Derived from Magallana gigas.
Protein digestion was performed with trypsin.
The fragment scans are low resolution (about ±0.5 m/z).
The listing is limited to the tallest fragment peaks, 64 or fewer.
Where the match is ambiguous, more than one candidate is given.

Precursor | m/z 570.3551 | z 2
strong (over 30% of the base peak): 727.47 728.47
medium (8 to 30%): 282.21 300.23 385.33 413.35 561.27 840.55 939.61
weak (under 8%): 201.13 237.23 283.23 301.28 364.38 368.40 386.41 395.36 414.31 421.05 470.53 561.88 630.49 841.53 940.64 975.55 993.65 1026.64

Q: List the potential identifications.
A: LSVLPLDAAIK, firm, 99%

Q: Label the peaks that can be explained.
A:
727.47: y7+
728.47: y7+ isotope
413.35: b4+
840.55: y8+
282.21: b3-H2O+
385.33: a4+
300.23: b3+
939.61: y9+
561.27: parent-H2O++
364.38: y7++
940.64: y9+ isotope
841.53: y8+ isotope
414.31: b4+ isotope
470.53: y9++
201.13: b2+
395.36: b4-H2O+
993.65: b10+